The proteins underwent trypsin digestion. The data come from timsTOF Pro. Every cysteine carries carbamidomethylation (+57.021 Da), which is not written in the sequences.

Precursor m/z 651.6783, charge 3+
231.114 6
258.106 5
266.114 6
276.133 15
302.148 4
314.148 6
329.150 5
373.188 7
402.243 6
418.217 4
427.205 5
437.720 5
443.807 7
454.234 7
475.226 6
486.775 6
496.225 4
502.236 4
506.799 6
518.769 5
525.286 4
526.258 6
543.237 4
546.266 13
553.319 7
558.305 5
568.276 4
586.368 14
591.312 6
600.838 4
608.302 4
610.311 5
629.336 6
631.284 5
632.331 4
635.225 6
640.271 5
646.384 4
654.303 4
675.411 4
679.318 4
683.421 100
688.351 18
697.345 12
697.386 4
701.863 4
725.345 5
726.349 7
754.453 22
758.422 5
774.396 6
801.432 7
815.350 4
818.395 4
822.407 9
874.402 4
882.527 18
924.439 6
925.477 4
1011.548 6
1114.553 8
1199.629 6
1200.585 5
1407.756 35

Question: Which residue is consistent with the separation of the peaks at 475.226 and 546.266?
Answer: The match is alanine (A): gap 71.040, residue mass 71.037.

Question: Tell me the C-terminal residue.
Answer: Arginine, written R.

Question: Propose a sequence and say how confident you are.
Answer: GFAAAGAPLDAEQAPALVQR (prob. 99%)

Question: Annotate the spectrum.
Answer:
  258.11 internal-EQ
  276.13 b3
  402.24 y3
  418.22 b5
  475.23 b6
  546.27 b7
  586.37 y5
  654.30 internal-PLDAEQ
  683.42 y6
  754.45 y7
  882.53 y8
  924.44 b11-H2O
  1011.55 y9
  1407.76 y13

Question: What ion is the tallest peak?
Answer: For m/z 683.421, the assignment is y6: the last 6 residues (PALVQR), charge 1+.

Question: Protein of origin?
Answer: Phosphoglycolate phosphatase (gph, Q9A5Z2), residues 63 to 82.

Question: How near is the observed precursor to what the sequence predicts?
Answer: Calculated m/z: 651.6778; error: +0.8 ppm.